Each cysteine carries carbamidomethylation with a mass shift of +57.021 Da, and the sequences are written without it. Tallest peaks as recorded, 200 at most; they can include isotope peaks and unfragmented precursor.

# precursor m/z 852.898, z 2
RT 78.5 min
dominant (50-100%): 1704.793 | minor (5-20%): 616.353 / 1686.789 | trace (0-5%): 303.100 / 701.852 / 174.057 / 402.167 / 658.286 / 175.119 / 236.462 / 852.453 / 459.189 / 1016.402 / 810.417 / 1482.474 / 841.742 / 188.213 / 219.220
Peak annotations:
| m/z | ion |
|---|---|
| 1704.793 | p |
| 616.353 | y(5) |
| 303.100 | b(2) |
| 701.852 | y(14)^2 |
| 174.057 | b(1) |
| 402.167 | b(3) |
| 658.286 | b(6) |
| 175.119 | y(1) |
| 459.189 | b(4) |
Peptide call: [+42.0106]-MEVGQAASGTDGVRER 0.90
Formula: C67H113N23O27S
Theoretical neutral mass: 1703.7897 Da
Intensity explained: 88%
Backbone bonds with an ion: 7 of 15
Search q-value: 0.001
Source protein: Sarcoplasmic/endoplasmic reticulum calcium ATPase regulator ARLN (Arln, Q498U0)
Organism: Rattus norvegicus
Measured neutral mass: 1703.781 Da
Order not shown by the fragments: Q5-A6, A7-D11, G12-E15

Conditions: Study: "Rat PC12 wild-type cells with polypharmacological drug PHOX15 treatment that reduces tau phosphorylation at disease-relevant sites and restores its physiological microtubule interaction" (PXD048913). Origin (species): Rattus norvegicus. Enzymatic digestion was performed using trypsin. MS used: Q Exactive.